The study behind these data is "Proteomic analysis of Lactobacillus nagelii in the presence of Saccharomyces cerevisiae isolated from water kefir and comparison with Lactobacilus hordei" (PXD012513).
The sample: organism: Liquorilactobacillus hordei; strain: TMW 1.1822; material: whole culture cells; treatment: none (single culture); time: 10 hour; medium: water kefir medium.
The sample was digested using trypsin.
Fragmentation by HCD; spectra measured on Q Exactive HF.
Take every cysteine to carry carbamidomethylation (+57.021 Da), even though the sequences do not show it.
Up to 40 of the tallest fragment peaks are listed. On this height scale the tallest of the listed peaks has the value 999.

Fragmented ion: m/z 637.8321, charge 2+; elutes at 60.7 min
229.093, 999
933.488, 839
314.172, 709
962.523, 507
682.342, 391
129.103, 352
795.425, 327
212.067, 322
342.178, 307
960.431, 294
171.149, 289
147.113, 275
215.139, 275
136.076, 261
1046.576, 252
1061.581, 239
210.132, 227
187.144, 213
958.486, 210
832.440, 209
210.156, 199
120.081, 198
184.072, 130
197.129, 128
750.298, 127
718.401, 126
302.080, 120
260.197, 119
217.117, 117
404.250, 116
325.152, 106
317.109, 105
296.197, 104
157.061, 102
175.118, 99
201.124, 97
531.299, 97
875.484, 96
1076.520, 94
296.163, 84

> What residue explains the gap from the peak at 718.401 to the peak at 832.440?
Between the peaks lies a gap of 114.039, matching asparagine (N), for which the residue mass is 114.043.

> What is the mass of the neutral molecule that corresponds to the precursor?
With 1.00728 as the proton mass, (m/z − 1.00728) × 2 = 1273.650 Da.

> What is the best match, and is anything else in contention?
1. NNITNTEDIIK (prob. 0.99)

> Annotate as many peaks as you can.
147.113 → y1
260.197 → y2
718.401 → y6
832.440 → y7
933.488 → y8
1046.576 → y9
229.093 → b2
342.178 → b3
129.103 → y1-H2O
212.067 → b2-NH3
325.152 → b3-NH3

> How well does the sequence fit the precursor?
Calculated m/z 637.8330 implies an error of -1.4 ppm.